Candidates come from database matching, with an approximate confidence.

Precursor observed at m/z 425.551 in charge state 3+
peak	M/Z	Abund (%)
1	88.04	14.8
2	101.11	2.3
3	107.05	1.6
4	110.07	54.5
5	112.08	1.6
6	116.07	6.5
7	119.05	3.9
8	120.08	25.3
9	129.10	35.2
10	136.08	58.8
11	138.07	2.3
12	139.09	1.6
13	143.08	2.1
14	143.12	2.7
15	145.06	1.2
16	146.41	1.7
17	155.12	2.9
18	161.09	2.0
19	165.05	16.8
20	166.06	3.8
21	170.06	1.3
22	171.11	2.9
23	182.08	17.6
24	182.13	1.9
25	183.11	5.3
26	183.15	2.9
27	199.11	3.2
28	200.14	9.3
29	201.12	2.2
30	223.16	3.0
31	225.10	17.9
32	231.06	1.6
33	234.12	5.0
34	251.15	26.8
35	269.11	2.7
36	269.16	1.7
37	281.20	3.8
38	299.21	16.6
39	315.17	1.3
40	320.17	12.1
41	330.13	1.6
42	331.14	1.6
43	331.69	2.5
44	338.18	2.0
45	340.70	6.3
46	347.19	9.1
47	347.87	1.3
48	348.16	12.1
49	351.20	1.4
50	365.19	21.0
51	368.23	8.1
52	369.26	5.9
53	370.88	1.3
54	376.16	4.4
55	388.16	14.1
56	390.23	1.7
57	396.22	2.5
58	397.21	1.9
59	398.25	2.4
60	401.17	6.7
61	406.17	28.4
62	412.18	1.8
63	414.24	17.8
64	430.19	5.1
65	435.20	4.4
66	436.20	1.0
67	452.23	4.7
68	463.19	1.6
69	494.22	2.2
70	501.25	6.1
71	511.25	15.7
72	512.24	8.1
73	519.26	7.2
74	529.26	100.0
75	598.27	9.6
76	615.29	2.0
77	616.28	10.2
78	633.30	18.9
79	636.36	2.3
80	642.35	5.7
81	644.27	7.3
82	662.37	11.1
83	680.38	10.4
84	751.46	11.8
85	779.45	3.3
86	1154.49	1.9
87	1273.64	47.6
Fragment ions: y1 = 182.08 | y2 = 269.11 | y3 = 406.17 | y4 = 519.26 | y5 = 633.30 | b2 = 200.14 | b3 = 299.21 | b4 = 414.24 | b5 = 529.26 | b6 = 642.35 | y3-H2O = 388.16 | y5-H2O = 615.29 | y5-NH3 = 616.28 | b2-H2O = 182.13 | b2-NH3 = 183.11 | b3-H2O = 281.20 | b4-H2O = 396.22 | b4-NH3 = 397.21 | b4-NH3++ = 199.11 | b5-H2O = 511.25 | b5-NH3 = 512.24 | a1 = 101.11 | internal-AV-CO = 143.12 | internal-AV = 171.11 | internal-LH-CO = 223.16 | internal-HS = 225.10 | internal-DD = 231.06 | internal-LH = 251.15 | internal-LHS-H2O = 320.17 | internal-VDD = 330.13 | internal-LHS = 338.18 | internal-NLH = 365.19 | internal-AVDD = 401.17 | internal-NLHS = 452.23 | D immonium = 88.04 | H immonium = 110.07 | Y immonium = 136.08
Best hit: KAVDDLNLHSY
Match confidence: 0.99
PTMs: none
Formula: C56H87N15O19
Monoisotopic mass: 1273.6303 Da
Intensity explained: 63%
Cleavages seen: 9 of 10
Protein: Cytoplasmic dynein 1 heavy chain 1 (DYNC1H1, Q14204)
Protein positions: 883-893
Organism: Homo sapiens
Order not shown by the fragments: K1-A2

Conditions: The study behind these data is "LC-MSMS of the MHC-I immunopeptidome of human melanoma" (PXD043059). The sample under study is from Homo sapiens. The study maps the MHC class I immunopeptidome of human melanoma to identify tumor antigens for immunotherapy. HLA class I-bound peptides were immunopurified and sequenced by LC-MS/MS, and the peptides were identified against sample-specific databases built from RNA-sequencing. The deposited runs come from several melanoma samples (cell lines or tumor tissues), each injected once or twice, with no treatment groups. Sample conditions: extract: MHC class I immunoprecipitated peptides. The peptides were analyzed without enzymatic digestion. Instrument used: orbitrap.